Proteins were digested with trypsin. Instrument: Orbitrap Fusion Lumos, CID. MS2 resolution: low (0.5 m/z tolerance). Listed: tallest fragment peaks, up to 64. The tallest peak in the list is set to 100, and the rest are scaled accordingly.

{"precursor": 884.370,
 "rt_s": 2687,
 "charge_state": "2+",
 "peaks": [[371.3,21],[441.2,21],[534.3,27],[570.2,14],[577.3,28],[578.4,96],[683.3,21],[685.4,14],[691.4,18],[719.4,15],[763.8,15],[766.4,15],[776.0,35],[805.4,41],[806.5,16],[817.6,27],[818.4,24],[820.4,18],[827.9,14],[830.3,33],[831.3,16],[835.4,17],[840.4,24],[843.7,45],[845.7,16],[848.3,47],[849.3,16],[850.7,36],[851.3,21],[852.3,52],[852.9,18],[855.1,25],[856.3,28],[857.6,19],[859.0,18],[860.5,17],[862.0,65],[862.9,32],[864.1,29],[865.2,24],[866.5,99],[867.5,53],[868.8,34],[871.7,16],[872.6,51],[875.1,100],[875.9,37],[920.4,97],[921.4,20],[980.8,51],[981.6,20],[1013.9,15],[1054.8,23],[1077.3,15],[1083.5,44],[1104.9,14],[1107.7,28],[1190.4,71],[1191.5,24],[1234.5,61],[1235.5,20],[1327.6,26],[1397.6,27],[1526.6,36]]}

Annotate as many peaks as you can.
| m/z | ion |
|---|---|
| 441.2 | y3 |
| 578.4 | y4 |
| 691.4 | y5 |
| 805.4 | y6 |
| 920.4 | y7 |
| 1083.5 | y8 |
| 1234.5 | y9 |
| 1397.6 | y10 |
| 1526.6 | y11 |
| 763.8 | y11++ |
| 827.9 | y12++ |
| 371.3 | b3 |
| 534.3 | b4 |
| 685.4 | b5 |
| 848.3 | b6 |
| 1077.3 | b8 |
| 1190.4 | b9 |
| 1327.6 | b10 |
| 830.3 | b6-H2O |
| 875.1 | prec-H2O++ |
| 806.5 | y6 M+1 |
| 831.3 | b6-H2O M+1 |
| 849.3 | b6 M+1 |
| 921.4 | y7 M+1 |
| 1191.5 | b9 M+1 |
| 1235.5 | y9 M+1 |

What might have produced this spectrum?
* IQEYC[+47.9847]YDNIHFM[+15.9949]K | 0.90

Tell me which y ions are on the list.
y3, y4, y5, y6, y7, y8, y9, y10, y11 and y12.